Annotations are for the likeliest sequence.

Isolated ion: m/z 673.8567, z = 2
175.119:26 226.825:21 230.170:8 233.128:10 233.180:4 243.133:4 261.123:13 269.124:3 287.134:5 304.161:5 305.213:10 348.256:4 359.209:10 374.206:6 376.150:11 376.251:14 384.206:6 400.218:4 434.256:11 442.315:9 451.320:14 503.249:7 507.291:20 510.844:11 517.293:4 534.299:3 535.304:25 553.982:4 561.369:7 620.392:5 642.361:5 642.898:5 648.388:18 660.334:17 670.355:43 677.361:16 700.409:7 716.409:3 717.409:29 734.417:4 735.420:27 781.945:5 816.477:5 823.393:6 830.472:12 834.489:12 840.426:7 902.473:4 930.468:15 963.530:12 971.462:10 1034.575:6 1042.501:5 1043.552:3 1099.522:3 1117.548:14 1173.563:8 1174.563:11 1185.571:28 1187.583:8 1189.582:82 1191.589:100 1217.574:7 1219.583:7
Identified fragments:
y1: 175.119
y2: 304.161
y5: 677.361
y6: 840.426
y7: 971.462
b1: 376.251
b2: 507.291
b3: 670.355
b5: 930.468
b6: 1043.552
y2-17: 287.134
y3-17: 400.218
y5-17: 660.334
y6-17: 823.393
a1: 348.256
a3: 642.361
a5: 902.473
PYI internal: 374.206
PYIE internal: 503.249
cleaved tag: 305.213
First choice: (+304.21)-AMYPYIER (confidence 99%)
Molecular formula: C56[13C]7H96N12[15N]2O16S | Error: -2.7 ppm | Intensity explained: 27% | Bond coverage: 6 of 7 | Precursor neutral mass: 1345.699 Da | Order not fixed by the main ion series: P4-Y5

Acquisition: Proteolysis was carried out with trypsin. Instrument: Orbitrap Fusion Lumos.